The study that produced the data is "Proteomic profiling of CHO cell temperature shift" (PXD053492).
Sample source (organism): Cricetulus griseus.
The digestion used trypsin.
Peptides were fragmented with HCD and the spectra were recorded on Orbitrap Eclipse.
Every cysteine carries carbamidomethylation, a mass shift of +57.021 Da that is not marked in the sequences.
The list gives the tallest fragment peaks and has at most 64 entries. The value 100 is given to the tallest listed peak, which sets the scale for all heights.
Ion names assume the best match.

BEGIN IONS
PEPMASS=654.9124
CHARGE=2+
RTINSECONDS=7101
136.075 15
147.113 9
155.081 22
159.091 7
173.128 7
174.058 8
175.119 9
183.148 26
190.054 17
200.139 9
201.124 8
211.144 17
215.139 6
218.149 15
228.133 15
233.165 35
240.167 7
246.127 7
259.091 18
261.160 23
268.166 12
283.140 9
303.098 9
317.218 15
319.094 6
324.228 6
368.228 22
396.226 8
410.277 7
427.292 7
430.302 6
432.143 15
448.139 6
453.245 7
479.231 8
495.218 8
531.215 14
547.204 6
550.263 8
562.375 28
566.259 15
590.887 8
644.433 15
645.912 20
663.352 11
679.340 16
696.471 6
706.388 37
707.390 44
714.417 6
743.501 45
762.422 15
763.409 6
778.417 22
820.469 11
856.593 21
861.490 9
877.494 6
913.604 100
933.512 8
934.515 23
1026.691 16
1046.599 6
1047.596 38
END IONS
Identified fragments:
y1 +K	147.11
y2 +A	218.15
y3 +V	317.22
y4 +L	430.30
y6 +TL	644.43
y7 +V	743.50
y8 +I	856.59
y9 +G	913.60
y10 +I	1026.69
y11 2+ +P	562.38
y12 2+ +G	590.89
b4	283.14
b5 +I	396.23
b6 +G	453.25
y2-H2O	200.14
y2-NH3	201.12
a5	368.23
prec-H2O 2+	645.91
GPI internal	268.17
IVTL internal	427.29
Best match: GAGPIGIVTLLVAK
Match confidence: 99%
Runners-up: n/a
PTMs: none | Calculated monoisotopic mass: 1307.8177 Da | From protein: Sorbitol dehydrogenase (Sord, G3H0S4) | Species: Cricetulus griseus | Neutral mass: 1307.810 Da | Termini: one end was not made by the enzyme